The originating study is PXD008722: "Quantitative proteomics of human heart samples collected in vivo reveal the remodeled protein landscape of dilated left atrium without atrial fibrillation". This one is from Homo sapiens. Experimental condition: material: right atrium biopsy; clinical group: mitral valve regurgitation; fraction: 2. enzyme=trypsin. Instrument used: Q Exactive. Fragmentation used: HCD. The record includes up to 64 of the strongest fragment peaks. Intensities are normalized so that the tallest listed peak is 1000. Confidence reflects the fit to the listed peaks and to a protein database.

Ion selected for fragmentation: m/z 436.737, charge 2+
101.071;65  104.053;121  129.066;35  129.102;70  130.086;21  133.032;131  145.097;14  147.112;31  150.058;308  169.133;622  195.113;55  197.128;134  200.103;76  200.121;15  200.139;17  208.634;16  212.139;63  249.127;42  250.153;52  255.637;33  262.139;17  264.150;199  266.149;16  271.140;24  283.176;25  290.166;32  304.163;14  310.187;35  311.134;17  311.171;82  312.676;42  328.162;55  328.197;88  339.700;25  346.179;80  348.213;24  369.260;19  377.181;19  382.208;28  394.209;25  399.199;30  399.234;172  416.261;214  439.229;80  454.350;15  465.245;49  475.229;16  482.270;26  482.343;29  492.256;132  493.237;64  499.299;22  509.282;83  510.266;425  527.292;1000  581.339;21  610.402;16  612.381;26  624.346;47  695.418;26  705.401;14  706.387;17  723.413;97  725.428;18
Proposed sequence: KAQAQPVM
Probability correct: 0.99
Monoisotopic mass: 871.4586 Da | Share of listed intensity explained: 74% | Source protein: ATP synthase peripheral stalk subunit b, mitochondrial (ATP5PB, P24539) | Residues: 249-256 | Taxon: Homo sapiens
Peak assignments:
101.071	immonium Q
104.053	immonium M
150.058	y1
169.133	int. PV-CO
197.128	int. PV
200.103	int. AQ
200.121	b4++
200.139	b2
249.127	y2
255.637	b5-NH3++
264.150	b5++
271.140	int. AQA
304.163	b6-NH3++
310.187	b3-H2O
311.171	b3-NH3
312.676	b6++
328.162	int. QAQ
328.197	b3
346.179	y3
382.208	b4-NH3
399.199	int. AQAQ
399.234	b4
499.299	a5
509.282	b5-H2O
510.266	b5-NH3
527.292	b5
624.346	b6
695.418	a7
705.401	b7-H2O
706.387	b7-NH3
723.413	b7
Another precursor seems to contribute: RLVIQDK, charge 2, m/z 436.27; its peaks: y1 147.112, y2 262.139, b3 369.260, b4 482.343, b5 610.402, b6 725.428